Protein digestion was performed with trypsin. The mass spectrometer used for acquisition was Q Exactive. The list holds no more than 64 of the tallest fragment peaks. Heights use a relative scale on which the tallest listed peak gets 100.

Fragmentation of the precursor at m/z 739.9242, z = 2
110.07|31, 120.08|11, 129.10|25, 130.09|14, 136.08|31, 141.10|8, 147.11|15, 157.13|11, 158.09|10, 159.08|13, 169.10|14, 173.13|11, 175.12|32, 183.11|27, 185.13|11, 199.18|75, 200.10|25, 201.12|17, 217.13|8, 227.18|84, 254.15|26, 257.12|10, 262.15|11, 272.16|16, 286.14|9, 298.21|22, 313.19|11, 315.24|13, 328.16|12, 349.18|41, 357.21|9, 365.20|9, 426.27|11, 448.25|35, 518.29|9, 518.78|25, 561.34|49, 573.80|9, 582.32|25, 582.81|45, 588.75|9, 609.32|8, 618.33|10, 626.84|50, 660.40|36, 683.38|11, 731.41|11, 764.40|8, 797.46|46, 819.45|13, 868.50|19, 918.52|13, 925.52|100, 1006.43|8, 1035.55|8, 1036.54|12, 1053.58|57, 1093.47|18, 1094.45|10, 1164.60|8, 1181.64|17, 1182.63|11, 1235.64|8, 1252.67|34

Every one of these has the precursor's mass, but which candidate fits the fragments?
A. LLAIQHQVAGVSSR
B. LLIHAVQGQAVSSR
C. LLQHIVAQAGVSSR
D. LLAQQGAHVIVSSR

The peptide is LLAQQGAHVIVSSR (D). The counts of b and y ions that match are 10 for A, 8 for B, 8 for C and 19 for D.

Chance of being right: 0.99
Peak labels: 110.07 [Imm-H] | 157.13 [internal-LA-CO] | 158.09 [y1-NH3] | 175.12 [y1] | 185.13 [internal-LA] | 199.18 [a2] | 200.10 [internal-AQ] | 227.18 [b2] | 257.12 [internal-QQ] | 262.15 [y2] | 298.21 [b3] | 313.19 [internal-LAQ] | 328.16 [internal-AQQ] | 349.18 [y3] | 365.20 [internal-GAHV] | 426.27 [b4] | 448.25 [y4] | 518.29 [y10-H2O²⁺] | 518.78 [y10-NH3²⁺] | 561.34 [y5] | 582.32 [y11-H2O²⁺] | 582.81 [y11-NH3²⁺] | 618.33 [y12-NH3²⁺] | 626.84 [y12²⁺] | 660.40 [y6] | 683.38 [y13²⁺] | 731.41 [prec-NH3²⁺] | 797.46 [y7] | 819.45 [b8] | 868.50 [y8] | 918.52 [b9] | 925.52 [y9] | 1053.58 [y10] | 1181.64 [y11] | 1235.64 [y12-NH3] | 1252.67 [y12]